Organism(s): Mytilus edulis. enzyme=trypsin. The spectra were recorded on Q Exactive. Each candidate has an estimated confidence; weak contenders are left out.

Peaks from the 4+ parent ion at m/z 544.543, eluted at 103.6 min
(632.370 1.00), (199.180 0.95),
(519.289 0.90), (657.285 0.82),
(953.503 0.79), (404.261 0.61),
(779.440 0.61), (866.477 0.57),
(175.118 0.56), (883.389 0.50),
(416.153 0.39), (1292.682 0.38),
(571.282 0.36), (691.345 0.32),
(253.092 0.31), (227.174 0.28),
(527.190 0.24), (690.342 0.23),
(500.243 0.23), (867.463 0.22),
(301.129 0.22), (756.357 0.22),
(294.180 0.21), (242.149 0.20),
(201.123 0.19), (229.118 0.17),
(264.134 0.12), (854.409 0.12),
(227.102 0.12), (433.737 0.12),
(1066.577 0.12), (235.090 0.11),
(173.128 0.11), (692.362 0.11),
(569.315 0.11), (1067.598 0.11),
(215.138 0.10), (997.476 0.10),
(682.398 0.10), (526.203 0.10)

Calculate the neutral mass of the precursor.
Subtract 1.00728 from the m/z and multiply the result by 4: 2174.143 Da.

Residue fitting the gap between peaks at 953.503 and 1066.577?
The observed gap, 113.074, agrees with the residue mass of leucine or isoleucine (L/I), 113.084.

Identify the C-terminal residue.
The residue is arginine (R).

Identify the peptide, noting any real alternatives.
LLLQYHDPELSSFLDTKR
Assignment confidence: 99%
Runners-up: none

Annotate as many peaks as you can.
- 173.128: int(LS-CO)
- 175.118: y1
- 199.180: a2
- 201.123: int(LS)
- 227.102: int(PE)
- 227.174: b2
- 229.118: int(LD)
- 242.149: int(LQ)
- 253.092: int(HD)
- 301.129: int(YH)
- 404.261: y3
- 416.153: int(YHD)
- 433.737: y7++
- 519.289: y4
- 632.370: y5
- 690.342: b12-NH3++
- 779.440: y6
- 854.409: y14++
- 866.477: y7
- 953.503: y8
- 1066.577: y9
- 1292.682: y11

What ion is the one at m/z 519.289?
The signal at m/z 519.289 corresponds to y4, namely the last 4 residues (DTKR), charge 1+.

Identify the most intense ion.
The identity of the m/z 632.370 peak is y5: the last 5 residues (LDTKR), charge 1+.

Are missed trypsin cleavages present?
Missed cleavages: 1; C-terminal to K17.

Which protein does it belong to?
TBC1D23 (MEDL_9533, A0A8S3QCV9), residues 113 to 130.